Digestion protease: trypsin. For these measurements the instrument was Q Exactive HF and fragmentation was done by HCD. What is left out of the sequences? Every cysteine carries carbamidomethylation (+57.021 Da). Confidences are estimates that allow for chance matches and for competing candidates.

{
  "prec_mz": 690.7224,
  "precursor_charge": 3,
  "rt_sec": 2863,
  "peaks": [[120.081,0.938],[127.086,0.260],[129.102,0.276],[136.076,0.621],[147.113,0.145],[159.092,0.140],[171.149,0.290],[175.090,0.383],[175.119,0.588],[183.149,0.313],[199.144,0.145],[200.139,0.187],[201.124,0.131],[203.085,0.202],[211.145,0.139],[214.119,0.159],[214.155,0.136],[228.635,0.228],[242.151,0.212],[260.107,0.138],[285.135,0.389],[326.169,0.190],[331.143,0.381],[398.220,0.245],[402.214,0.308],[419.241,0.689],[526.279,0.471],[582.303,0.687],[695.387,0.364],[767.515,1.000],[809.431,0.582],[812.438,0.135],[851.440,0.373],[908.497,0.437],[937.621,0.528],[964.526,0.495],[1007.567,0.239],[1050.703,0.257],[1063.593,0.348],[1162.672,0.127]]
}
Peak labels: 120.08 [Imm-F], 136.08 [Imm-Y], 171.15 [internal VV-CO], 175.12 [y1], 183.15 [internal PI-CO], 199.14 [internal VV], 211.15 [internal PI], 214.12 [internal VN], 214.16 [internal IQ-CO], 242.15 [internal IQ], 285.14 [b2], 326.17 [internal PID], 398.22 [b3], 402.21 [y3-NH3], 419.24 [y3], 526.28 [b4], 582.30 [y4], 695.39 [y5], 809.43 [y6], 851.44 [b7], 908.50 [y7], 964.53 [b8], 1007.57 [y8], 1063.59 [b9], 1162.67 [b10]
Candidate sequences: {"FHIQPIDLVVVNLYPFR": "99%"}
Precursor mass error: -0.4 ppm; Share of listed intensity explained: 68%; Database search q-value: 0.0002
Probably co-isolated: AMQLGLPILGVLR, 2+, precursor 690.92. Ions: 203.09 [b2], 331.14 [b3], 767.52 [y7], 937.62 [y9], 1050.70 [y10]